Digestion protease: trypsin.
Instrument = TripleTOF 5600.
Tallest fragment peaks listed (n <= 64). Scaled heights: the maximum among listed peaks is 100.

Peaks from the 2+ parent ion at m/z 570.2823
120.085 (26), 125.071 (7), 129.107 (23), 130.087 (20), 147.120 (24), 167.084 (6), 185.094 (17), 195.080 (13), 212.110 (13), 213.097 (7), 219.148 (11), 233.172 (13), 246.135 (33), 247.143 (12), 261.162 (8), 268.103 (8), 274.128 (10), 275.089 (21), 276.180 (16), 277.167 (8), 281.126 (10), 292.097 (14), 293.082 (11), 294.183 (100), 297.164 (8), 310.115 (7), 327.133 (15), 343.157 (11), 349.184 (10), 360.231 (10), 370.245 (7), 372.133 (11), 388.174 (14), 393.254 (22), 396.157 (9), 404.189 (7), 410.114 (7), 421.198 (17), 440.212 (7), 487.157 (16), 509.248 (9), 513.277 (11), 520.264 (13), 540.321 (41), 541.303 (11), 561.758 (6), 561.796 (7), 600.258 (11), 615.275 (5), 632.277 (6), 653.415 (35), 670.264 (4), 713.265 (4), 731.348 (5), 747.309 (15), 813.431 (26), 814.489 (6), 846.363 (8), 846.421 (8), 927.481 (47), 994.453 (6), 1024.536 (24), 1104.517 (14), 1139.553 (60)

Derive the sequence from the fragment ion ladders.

Neutral precursor mass: 1138.550 Da, from m/z 570.2823 at charge 2+.

y series | from C-terminus | start H2O + H+ (19.018):
y2 294.183: +275.165 = a gap (could be F + K, in either order)
y3 393.254: +99.071 = V
y4 540.321: +147.067 = F
y5 653.415: +113.094 = L/I
y6 813.431: +160.016 = C(+57.02)
y7 927.481: +114.050 = N
y8 1024.536: +97.055 = P
Gap from the last y ion to MH+: 115.02 = D

The b series goes from the N-terminus, and its starting value is a proton (1.007):
b? 327.133: +326.126 = tentatively Y + Y
b? 487.157: +160.024 = C(+57.02)
b? 600.258: +113.101 = L/I
b? 747.309: +147.051 = F
MH+ minus water minus the last b ion: 374.24 = a gap of unknown composition

Together the steps give DPNC[Carbamidomethyl]LFV[275.165], with each open stretch written as its mass. Any L could be I.

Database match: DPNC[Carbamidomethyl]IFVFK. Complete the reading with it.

FK weighs 275.163, for the gap of 275.165.
Its calculated mass is 1138.548 Da, and the precursor gives 1138.550.

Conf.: confident, 99%
Peak labels: y1-NH3 (130.087); a2 (185.094); b2-H2O (195.080); internal IF (261.162); y2 (294.183); b3 (327.133); internal IFV (360.231); internal PNC[Carbamidomethyl] (372.133); y3 (393.254); b4 (487.157); internal C[Carbamidomethyl]IFV (520.264); y4 (540.321); b5 (600.258); y5 (653.415); b6 (747.309); y6 (813.431); y7 (927.481); y8 (1024.536)